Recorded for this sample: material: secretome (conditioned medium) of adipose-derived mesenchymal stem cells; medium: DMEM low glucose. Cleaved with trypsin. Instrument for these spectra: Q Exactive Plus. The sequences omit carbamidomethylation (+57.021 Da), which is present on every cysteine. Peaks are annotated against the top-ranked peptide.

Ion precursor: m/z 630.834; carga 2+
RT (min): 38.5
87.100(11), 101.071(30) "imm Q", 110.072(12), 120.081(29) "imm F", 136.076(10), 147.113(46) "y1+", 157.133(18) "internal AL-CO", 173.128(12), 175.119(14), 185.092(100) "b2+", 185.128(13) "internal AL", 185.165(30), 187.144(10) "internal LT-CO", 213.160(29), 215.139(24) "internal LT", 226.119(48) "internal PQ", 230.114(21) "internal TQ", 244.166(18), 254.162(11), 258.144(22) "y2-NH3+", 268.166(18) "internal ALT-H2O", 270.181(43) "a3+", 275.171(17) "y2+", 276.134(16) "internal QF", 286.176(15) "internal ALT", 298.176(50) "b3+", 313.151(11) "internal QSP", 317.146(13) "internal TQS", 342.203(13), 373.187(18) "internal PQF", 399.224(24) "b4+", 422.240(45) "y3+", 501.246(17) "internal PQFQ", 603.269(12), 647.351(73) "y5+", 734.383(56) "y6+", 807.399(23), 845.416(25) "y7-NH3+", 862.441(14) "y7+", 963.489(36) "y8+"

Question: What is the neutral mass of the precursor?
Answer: From (m/z − 1.00728) × 2 we get 1259.653 Da.

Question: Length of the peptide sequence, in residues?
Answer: Peptide length = 11 residues.

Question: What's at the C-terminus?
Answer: K, that is, lysine.

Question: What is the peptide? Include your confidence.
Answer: [+42.0106]-AALTQSPQFQK
ID confidence: 0.99

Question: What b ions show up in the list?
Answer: b2, b3 and b4.

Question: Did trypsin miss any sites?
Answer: No site was missed.

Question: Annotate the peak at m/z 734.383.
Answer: Ion: y6+. m/z: 734.383. Corresponds to the last 6 residues (SPQFQK), charge 1+.